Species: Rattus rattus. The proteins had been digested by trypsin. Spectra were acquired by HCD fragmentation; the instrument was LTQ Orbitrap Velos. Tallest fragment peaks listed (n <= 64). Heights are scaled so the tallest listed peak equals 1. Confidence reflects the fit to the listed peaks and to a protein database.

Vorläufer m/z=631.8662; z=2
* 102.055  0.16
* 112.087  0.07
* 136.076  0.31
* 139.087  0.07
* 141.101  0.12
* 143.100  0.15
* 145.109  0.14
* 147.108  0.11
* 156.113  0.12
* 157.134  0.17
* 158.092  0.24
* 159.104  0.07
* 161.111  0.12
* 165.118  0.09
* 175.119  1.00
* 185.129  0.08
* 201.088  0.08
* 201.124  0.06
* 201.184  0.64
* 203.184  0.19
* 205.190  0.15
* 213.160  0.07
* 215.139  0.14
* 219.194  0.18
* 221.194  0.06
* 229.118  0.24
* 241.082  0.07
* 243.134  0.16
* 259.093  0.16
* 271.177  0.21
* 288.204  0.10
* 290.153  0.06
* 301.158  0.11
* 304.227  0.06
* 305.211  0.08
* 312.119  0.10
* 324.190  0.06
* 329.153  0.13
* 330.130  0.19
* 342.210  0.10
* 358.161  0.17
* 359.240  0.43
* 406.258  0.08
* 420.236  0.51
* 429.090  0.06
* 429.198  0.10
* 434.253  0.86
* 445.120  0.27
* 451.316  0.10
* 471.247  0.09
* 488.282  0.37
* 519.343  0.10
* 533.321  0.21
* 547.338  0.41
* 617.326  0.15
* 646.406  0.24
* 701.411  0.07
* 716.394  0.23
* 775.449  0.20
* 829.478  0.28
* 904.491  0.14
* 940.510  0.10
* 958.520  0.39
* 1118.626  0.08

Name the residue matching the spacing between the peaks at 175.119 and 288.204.
The residue mass of leucine or isoleucine (L/I) is 113.084, which matches the gap of 113.085.

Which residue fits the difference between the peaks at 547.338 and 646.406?
Subtraction gives 99.068, which matches the residue mass of valine (V) (99.068).

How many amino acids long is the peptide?
The peptide has 8 residues.

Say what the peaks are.
102.055 E immonium, 112.087 R-NH3 immonium, 157.134 int AI-CO, 158.092 y1-NH3, 175.119 y1, 185.129 int AI, 201.088 int EA, 201.124 int VE-CO, 213.160 int IV, 229.118 int VE, 241.082 int EE-H2O, 259.093 int EE, 271.177 y2-NH3, 288.204 y2, 305.211 intact tag, 312.119 int EEA-H2O, 330.130 int EEA, 342.210 y3-NH3, 358.161 int VEE, 359.240 y3, 406.258 a1, 429.198 int VEEA, 434.253 b1, 471.247 int IVEE, 488.282 y4, 519.343 a2, 547.338 b2, 617.326 y5, 646.406 b3, 716.394 y6, 775.449 b4, 829.478 y7, 904.491 b5

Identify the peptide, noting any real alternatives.
[iTRAQ8plex]-EIVEEAIR, 0.99